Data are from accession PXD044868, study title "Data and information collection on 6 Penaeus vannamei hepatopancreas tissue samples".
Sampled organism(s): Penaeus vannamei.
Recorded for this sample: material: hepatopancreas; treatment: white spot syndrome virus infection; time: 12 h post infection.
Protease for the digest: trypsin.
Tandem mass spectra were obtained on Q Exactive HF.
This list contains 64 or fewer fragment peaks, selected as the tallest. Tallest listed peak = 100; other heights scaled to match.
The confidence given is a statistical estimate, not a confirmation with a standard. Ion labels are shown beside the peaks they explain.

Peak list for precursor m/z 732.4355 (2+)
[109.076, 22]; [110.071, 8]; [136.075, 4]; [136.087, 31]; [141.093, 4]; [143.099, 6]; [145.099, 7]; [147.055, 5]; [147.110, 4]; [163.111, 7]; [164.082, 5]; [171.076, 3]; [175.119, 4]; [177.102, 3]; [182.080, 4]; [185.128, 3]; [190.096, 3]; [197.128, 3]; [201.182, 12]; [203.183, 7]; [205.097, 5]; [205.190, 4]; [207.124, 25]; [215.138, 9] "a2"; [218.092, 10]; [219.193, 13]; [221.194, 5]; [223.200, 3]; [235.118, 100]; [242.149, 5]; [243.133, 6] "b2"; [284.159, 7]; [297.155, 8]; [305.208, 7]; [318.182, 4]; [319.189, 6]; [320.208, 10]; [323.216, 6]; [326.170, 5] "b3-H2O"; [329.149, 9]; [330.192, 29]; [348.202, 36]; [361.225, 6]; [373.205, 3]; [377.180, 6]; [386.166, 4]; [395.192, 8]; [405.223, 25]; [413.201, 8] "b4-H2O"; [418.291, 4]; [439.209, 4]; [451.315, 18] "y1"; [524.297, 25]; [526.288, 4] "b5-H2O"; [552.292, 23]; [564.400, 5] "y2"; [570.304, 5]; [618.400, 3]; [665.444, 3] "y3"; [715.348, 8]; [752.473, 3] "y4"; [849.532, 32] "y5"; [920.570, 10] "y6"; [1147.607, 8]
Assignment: EITSLAPSTIK[+304.2054] (prob. 50%); or EITSLAPSTLK[+304.2054] (prob. 50%)